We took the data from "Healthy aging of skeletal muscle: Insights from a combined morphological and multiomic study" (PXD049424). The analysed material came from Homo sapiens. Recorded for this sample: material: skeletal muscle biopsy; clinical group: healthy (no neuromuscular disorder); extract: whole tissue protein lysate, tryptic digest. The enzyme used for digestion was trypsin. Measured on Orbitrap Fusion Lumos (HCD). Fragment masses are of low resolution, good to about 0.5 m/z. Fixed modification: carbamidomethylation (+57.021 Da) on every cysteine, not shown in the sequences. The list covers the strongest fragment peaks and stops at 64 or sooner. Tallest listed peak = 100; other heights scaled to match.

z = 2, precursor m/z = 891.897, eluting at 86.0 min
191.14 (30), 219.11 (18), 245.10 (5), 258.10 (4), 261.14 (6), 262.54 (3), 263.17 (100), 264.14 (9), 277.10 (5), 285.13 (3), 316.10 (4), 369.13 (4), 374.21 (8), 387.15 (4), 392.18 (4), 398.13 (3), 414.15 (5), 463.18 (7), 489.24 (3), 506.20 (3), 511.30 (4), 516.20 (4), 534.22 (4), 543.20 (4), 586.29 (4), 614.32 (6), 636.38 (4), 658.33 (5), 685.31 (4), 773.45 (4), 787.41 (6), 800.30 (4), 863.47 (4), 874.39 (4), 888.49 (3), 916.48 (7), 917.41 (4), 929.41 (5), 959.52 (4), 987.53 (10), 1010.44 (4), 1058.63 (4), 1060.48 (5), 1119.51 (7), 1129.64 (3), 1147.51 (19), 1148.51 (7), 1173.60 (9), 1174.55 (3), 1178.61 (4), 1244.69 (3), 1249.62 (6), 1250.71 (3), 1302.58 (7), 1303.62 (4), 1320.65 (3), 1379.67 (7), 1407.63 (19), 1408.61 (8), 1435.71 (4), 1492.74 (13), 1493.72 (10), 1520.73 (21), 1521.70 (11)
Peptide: AFEDAAEEFHPYIPF
Confidence in the match: 0.90
Formula: C86H111N17O25
Share of listed intensity explained: 66%
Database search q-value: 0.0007
Order not fixed by the main ion series: A1-F2, P14-F15
Peaks accounted for:
191.14 30 a2
219.11 18 b2
245.10 5 y2-H2O
258.10 4 ?
261.14 6 ?
262.54 3 ?
263.17 100 y2
264.14 9 ?
277.10 5 ?
285.13 3 ?
316.10 4 ?
369.13 4 ?
374.21 8 ?
387.15 4 ?
392.18 4 ?
398.13 3 ?
414.15 5 ?
463.18 7 b4
489.24 3 ?
506.20 3 a5
511.30 4 ?
516.20 4 b5-H2O
534.22 4 b5
543.20 4 ?
586.29 4 ?
614.32 6 ?
636.38 4 y5
658.33 5 ?
685.31 4 ?
773.45 4 y6
787.41 6 ?
800.30 4 ?
863.47 4 b8
874.39 4 ?
888.49 3 ?
916.48 7 ?
917.41 4 ?
929.41 5 ?
959.52 4 ?
987.53 10 ?
1010.44 4 b9
1058.63 4 ?
1060.48 5 ?
1119.51 7 a10
1129.64 3 ?
1147.51 19 b10
1148.51 7 b10 13C
1173.60 9 ?
1174.55 3 ?
1178.61 4 y9
1244.69 3 b11
1249.62 6 y10
1250.71 3 y10 13C
1302.58 7 y11-H2O
1303.62 4 y11-H2O 13C
1320.65 3 y11
1379.67 7 a12
1407.63 19 b12
1408.61 8 b12 13C
1435.71 4 y12
1492.74 13 a13
1493.72 10 ?
1520.73 21 b13
1521.70 11 b13 13C